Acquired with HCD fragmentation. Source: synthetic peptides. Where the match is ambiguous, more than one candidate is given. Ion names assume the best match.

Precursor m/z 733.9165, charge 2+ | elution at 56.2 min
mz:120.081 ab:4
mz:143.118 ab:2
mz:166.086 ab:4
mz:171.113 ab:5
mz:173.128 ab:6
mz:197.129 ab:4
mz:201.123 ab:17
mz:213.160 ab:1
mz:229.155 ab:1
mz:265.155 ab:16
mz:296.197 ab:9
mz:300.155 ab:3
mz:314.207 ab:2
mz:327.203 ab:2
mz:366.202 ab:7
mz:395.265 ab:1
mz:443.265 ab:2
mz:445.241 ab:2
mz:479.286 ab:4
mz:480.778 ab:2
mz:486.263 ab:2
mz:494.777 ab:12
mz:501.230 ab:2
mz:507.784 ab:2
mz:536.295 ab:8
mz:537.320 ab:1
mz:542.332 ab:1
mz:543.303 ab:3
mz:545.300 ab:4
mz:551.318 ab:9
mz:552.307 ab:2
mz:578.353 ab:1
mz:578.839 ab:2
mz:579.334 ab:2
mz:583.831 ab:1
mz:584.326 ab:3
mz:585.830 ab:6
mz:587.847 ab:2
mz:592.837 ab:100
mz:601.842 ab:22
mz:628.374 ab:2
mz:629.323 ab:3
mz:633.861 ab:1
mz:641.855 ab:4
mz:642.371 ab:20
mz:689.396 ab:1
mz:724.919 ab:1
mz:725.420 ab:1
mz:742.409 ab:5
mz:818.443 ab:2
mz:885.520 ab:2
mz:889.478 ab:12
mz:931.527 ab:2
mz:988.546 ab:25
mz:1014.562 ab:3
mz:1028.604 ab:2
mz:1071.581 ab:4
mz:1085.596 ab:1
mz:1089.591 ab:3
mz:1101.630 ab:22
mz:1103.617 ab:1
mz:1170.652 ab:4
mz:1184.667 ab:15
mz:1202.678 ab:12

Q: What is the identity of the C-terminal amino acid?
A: Phenylalanine, i.e. F.

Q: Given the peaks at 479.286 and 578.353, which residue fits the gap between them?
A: Observed 99.067, residue mass 99.068, matched to valine (V).

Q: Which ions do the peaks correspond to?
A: y1 = 166.09; y2 = 265.16; y3 = 366.20; y4 = 479.29; y5 = 578.35; y6 = 725.42; b2 = 171.11; b3 = 300.16; b5 = 501.23; b6 = 629.32; b7 = 742.41; b8 = 889.48; b8^2 = 445.24; b9 = 988.55; b9^2 = 494.78; b10 = 1101.63; b10^2 = 551.32; b11 = 1202.68; b11^2 = 601.84; b9-NH3^2 = 486.26; b11-H2O = 1184.67; b11-H2O^2 = 592.84; b12-H2O^2 = 642.37; a2 = 143.12; internal TV-CO = 173.13; internal TV = 201.12; internal VI = 213.16; internal VIT-H2O = 296.20; internal VIT = 314.21; F immonium = 120.08

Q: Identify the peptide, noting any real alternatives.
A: VAESNKLFVITVF
Match probability: 0.99

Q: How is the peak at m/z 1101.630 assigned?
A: You are looking at b10 at m/z 1101.630, which corresponds to the first 10 residues (VAESNKLFVI), charge 1+.